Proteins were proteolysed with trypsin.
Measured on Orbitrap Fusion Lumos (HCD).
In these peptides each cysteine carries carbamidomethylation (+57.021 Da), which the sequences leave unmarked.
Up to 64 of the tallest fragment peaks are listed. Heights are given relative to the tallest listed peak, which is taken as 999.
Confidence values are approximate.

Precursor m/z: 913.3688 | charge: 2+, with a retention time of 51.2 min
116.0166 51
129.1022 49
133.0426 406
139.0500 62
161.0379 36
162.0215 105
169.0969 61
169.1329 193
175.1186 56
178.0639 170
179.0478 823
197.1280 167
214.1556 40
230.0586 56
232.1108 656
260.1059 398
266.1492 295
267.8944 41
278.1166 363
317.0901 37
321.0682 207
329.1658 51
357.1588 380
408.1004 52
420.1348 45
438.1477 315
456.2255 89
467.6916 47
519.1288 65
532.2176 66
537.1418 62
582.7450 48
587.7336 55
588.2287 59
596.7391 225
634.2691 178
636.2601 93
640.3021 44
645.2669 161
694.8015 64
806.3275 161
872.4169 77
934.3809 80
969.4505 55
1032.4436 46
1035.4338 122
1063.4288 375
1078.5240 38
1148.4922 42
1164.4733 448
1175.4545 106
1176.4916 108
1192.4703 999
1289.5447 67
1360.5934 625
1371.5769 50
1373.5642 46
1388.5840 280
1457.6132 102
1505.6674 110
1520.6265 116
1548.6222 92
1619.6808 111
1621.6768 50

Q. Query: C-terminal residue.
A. That is cysteine (C).

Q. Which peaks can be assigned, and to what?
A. 179.0478 [y(1) +C]; 278.1166 [y(2) +V]; 438.1477 [y(3) +C]; 634.2691 [y(5) +PV]; 1505.6674 [y(12)]; 321.0682 [b(2) +CC]; 408.1004 [b(3) +S]; 537.1418 [b(4) +E]; 806.3275 [b(6) +LR]; 934.3809 [b(7) +Q]; 467.6916 [b(7)++]; 1063.4288 [b(8) +E]; 532.2176 [b(8)++]; 1192.4703 [b(9) +E]; 596.7391 [b(9)++]; 645.2669 [b(10)++ +P]; 1388.5840 [b(11) +V]; 694.8015 [b(11)++]; 1548.6222 [b(12) +C]; 161.0379 [y(1)-H2O]; 260.1059 [y(2)-H2O]; 420.1348 [y(3)-H2O]; 519.1288 [b(4)-H2O]; 1175.4545 [b(9)-NH3]; 587.7336 [b(9)-H2O++]; 588.2287 [b(9)-NH3++]; 636.2601 [b(10)-H2O++]; 1371.5769 [b(11)-NH3]; 133.0426 [a(1)]; 1035.4338 [a(8)]; 1164.4733 [a(9)]; 1360.5934 [a(11)]; 1520.6265 [a(12)]; 169.1329 [internal PV-CO]; 197.1280 [internal PV]; 357.1588 [internal PVC]; 456.2255 [internal PVCV]

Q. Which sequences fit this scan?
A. CCSELRQEEPVCVC
P(correct): 0.99
Could also be: none found

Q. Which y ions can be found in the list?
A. y1, y2, y3, y5 and y12.

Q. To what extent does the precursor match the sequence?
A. The computed m/z is 913.3704; the error is therefore -1.8 ppm.

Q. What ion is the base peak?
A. Assignment for m/z 1192.4703: b(9), i.e. the first 9 residues (CCSELRQEE), charge 1+.